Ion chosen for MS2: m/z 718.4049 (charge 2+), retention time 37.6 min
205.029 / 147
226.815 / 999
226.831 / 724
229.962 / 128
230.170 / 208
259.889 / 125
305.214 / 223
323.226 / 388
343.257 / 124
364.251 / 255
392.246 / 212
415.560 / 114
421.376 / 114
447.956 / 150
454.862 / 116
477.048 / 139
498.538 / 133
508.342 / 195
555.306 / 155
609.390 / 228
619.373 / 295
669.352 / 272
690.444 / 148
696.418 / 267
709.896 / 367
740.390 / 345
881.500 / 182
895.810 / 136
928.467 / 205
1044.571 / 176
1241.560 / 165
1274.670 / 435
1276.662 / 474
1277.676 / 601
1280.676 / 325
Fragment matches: {"508.342": "y2 +GK(tmtpro)", "609.390": "y3 +T", "696.418": "y4 +S", "881.500": "y6 +NA", "1044.571": "y7 +Y", "392.246": "b1 +(tmtpro)-S", "555.306": "b2 +Y", "669.352": "b3 +N", "740.390": "b4 +A", "928.467": "b6 +ST", "364.251": "a1", "709.896": "precursor-NH3²⁺", "305.214": "cleaved tag"}
Possible identities:
#1 (tmtpro)-SYNASTGK(tmtpro): 99%
PTMs: a TMTpro tag on the N-terminus and a TMTpro tag on K8; Elemental formula: C50[13C]14H104N12[15N]4O20; Bond coverage: 6 of 7; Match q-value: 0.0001; Protein's organism: Bdellovibrio bacteriovorus; Precursor neutral mass: 1434.795 Da; Order not shown by the fragments: G7-K8

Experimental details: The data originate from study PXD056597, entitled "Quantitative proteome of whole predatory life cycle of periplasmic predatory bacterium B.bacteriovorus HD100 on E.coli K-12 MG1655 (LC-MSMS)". The specimen is from Bdellovibrio bacteriovorus HD100. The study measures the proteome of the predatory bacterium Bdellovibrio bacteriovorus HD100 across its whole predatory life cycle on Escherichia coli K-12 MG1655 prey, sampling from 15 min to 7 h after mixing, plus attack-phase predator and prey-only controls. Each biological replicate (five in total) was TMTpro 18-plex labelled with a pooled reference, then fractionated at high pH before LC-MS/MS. Sample conditions: strain: HD100 and K-12 MG1655; material: cell pellet; genotype: wild type; medium: Ca/HEPES buffer. Proteins were cut into peptides with trypsin. The mass spectrometer was Orbitrap Fusion Lumos.